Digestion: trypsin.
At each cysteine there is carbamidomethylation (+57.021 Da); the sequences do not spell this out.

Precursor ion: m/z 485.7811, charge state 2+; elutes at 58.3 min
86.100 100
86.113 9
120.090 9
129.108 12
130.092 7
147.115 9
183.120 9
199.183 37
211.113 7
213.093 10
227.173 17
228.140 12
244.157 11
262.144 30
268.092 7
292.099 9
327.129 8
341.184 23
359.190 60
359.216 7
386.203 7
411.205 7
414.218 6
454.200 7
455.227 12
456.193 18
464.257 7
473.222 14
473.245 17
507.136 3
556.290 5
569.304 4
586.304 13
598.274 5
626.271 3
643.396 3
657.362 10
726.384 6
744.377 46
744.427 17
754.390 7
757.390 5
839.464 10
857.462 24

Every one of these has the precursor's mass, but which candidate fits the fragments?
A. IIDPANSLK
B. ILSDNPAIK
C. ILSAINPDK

C = ILSAINPDK. Matches (b and y ions) = 4 for A, 5 for B and 7 for C.

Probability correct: 0.99
Annotation: 147.115 [y1] | 199.183 [a2] | 227.173 [b2] | 262.144 [y2] | 327.129 [int NPD] | 341.184 [y3-H2O] | 359.190 [y3] | 386.203 [int SAIN] | 455.227 [y4-H2O] | 569.304 [y5-NH3] | 586.304 [y5] | 657.362 [y6] | 726.384 [y7-H2O] | 744.377 [y7] | 839.464 [y8-H2O] | 857.462 [y8]